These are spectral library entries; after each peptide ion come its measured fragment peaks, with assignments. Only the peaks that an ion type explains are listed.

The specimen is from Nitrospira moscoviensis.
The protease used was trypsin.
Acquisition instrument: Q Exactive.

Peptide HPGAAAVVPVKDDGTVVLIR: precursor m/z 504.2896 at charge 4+
m/z: 169.133, i: 50, label: internal VP-28
m/z: 175.118, i: 74, label: y1
m/z: 197.127, i: 22, label: internal VP
m/z: 235.118, i: 68, label: b2
m/z: 288.202, i: 33, label: y2
m/z: 352.196, i: 24, label: b8^2
m/z: 368.192, i: 33, label: internal PGAAA
m/z: 401.284, i: 87, label: y3
m/z: 467.257, i: 18, label: internal PGAAAV
m/z: 487.238, i: 20, label: b6-18
m/z: 500.353, i: 84, label: y4
m/z: 558.321, i: 40, label: y10^2
m/z: 586.309, i: 27, label: b7-18
m/z: 599.422, i: 21, label: y5
m/z: 604.319, i: 100, label: b7
m/z: 656.385, i: 21, label: y12^2
m/z: 685.371, i: 17, label: b8-18
m/z: 703.385, i: 26, label: b8
m/z: 757.491, i: 31, label: y7
m/z: 872.515, i: 25, label: y8
m/z: 987.543, i: 46, label: y9
m/z: 1115.631, i: 25, label: y10
Chance of being right: 99%

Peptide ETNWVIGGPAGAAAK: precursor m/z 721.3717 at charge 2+
m/z: 102.055, i: 11, label: a1
m/z: 129.102, i: 13, label: y1-18
m/z: 147.112, i: 9, label: y1
m/z: 159.091, i: 47, label: imm W
m/z: 213.086, i: 16, label: b2-18
m/z: 216.097, i: 8, label: internal TN
m/z: 218.149, i: 8, label: y2
m/z: 231.098, i: 14, label: b2
m/z: 273.134, i: 21, label: internal NW-28
m/z: 283.140, i: 8, label: internal GGPA
m/z: 286.154, i: 8, label: internal WV
m/z: 289.185, i: 17, label: y3
m/z: 301.128, i: 19, label: internal NW
m/z: 327.128, i: 32, label: b3-18
m/z: 345.139, i: 48, label: b3
m/z: 360.222, i: 9, label: y4
m/z: 400.196, i: 16, label: internal NWV
m/z: 417.243, i: 20, label: y5
m/z: 503.220, i: 19, label: a4
m/z: 513.206, i: 16, label: b4-18
m/z: 531.214, i: 16, label: b4
m/z: 585.331, i: 23, label: y7
m/z: 642.353, i: 25, label: y8
m/z: 699.374, i: 83, label: y9
m/z: 812.456, i: 100, label: y10
m/z: 911.527, i: 40, label: y11
m/z: 1097.605, i: 8, label: y12
Chance of being right: 99%

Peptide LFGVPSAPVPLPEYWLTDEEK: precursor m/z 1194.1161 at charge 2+
m/z: 167.081, i: 19, label: internal PS-18
m/z: 169.133, i: 18, label: internal VP-28
m/z: 183.148, i: 16, label: internal PL-28
m/z: 185.091, i: 11, label: internal PS
m/z: 197.128, i: 15, label: internal VP
m/z: 211.143, i: 18, label: internal PL
m/z: 227.101, i: 11, label: internal PE
m/z: 233.164, i: 44, label: a2
m/z: 238.118, i: 39, label: internal PSA-18
m/z: 256.128, i: 36, label: internal PSA
m/z: 261.158, i: 64, label: b2
m/z: 268.164, i: 9, label: internal APV
m/z: 318.180, i: 100, label: b3
m/z: 353.180, i: 19, label: internal PSAP
m/z: 389.254, i: 37, label: a4
m/z: 390.165, i: 10, label: internal PEY
m/z: 417.249, i: 9, label: b4
m/z: 452.249, i: 20, label: internal PSAPV
m/z: 520.225, i: 7, label: y4
m/z: 600.300, i: 9, label: internal PLPEY
m/z: 621.269, i: 15, label: y5
m/z: 734.354, i: 16, label: y6
m/z: 920.432, i: 12, label: y7
m/z: 1083.497, i: 10, label: y8
m/z: 1309.590, i: 56, label: y10
m/z: 1519.726, i: 65, label: y12
m/z: 1715.847, i: 26, label: y14
m/z: 1970.961, i: 14, label: y17
Chance of being right: 90%

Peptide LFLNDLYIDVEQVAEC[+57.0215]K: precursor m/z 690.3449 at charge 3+
m/z: 147.112, i: 15, label: y1
m/z: 187.107, i: 33, label: internal DV-28
m/z: 201.122, i: 14, label: internal DL-28
m/z: 215.101, i: 12, label: internal DV
m/z: 228.133, i: 13, label: internal LN
m/z: 229.117, i: 32, label: internal DL
m/z: 233.164, i: 42, label: a2
m/z: 240.096, i: 26, label: internal EQ-18
m/z: 249.158, i: 20, label: internal LY-28
m/z: 258.106, i: 17, label: internal EQ
m/z: 261.158, i: 41, label: b2
m/z: 277.154, i: 13, label: internal LY
m/z: 289.132, i: 15, label: y2-18
m/z: 307.142, i: 100, label: y2
m/z: 339.165, i: 12, label: internal VEQ-18
m/z: 343.159, i: 43, label: internal LND
m/z: 357.176, i: 11, label: internal VEQ
m/z: 361.116, i: 14, label: internal AEC[+57.0215]
m/z: 374.244, i: 12, label: b3
m/z: 392.180, i: 29, label: internal DLY
m/z: 418.173, i: 39, label: y3-18
m/z: 436.186, i: 22, label: y3
m/z: 490.228, i: 15, label: internal FLND
m/z: 505.264, i: 11, label: internal DLYI
m/z: 507.220, i: 85, label: y4
m/z: 586.288, i: 14, label: b5-17
m/z: 603.308, i: 20, label: b5
m/z: 606.287, i: 48, label: y5
m/z: 699.373, i: 11, label: b6-17
m/z: 717.313, i: 23, label: y6-17
m/z: 734.346, i: 25, label: y6
m/z: 862.432, i: 16, label: b7-17
m/z: 863.387, i: 32, label: y7
m/z: 879.454, i: 12, label: b7
m/z: 1077.479, i: 22, label: y9
Chance of being right: 99%